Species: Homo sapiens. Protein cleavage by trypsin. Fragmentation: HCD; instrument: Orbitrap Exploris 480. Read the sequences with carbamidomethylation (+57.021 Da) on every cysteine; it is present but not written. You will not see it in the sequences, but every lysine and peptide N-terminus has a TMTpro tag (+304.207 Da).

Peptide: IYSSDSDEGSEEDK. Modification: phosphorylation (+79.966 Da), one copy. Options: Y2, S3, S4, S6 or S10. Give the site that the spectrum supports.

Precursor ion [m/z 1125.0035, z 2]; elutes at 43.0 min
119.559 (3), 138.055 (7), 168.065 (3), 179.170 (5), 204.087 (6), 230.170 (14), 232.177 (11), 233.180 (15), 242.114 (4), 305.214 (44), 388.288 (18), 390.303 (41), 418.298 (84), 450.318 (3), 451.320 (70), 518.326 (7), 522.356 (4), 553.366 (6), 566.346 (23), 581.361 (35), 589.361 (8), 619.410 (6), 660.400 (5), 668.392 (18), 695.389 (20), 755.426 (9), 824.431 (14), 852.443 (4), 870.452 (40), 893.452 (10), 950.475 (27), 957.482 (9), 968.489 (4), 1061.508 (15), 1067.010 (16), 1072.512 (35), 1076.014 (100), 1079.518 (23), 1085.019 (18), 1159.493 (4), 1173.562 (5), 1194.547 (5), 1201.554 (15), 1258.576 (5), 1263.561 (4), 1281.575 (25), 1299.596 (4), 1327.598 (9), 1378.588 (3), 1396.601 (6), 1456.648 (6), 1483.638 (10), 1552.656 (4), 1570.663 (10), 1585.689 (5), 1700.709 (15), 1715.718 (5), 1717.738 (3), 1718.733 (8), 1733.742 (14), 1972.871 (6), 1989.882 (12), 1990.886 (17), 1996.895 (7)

Modification site S10, peptide IYSSDSDEGS[Phospho]EEDK. S10 accounts for b6 at 957.482, b7 at 1072.512 and b8 at 1201.554, which S6 cannot do. Ion(s) b5 at 870.452, b7 at 1072.512 and b8 at 1201.554: match for S10, no match for S4. Ion evidence (b3 at 668.392, b5 at 870.452 and b7 at 1072.512) fits S10, not S3.

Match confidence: near certain, 99%
Peaks accounted for:
intact tag: 305.214
a1: 390.303
b1: 418.298
y1: 451.320
a2: 553.366
y2: 566.346
b2: 581.361
b3: 668.392
y3: 695.389
b4: 755.426
y4: 824.431
b5-H2O: 852.443
b5: 870.452
y5-H3PO4: 893.452
y6-H3PO4: 950.475
b6: 957.482
b7: 1072.512
precursor-H3PO4++: 1076.014
y7-H3PO4: 1079.518
y7-H2O: 1159.493
a8: 1173.562
y8-H3PO4: 1194.547
b8: 1201.554
b9: 1258.576
y9-H3PO4: 1281.575
b10-H3PO4: 1327.598
y10-H3PO4: 1396.601
b11-H3PO4: 1456.648
y11-H3PO4: 1483.638
y12-H3PO4: 1570.663
b12-H3PO4: 1585.689
b13-H3PO4: 1700.709
y13-H3PO4: 1733.742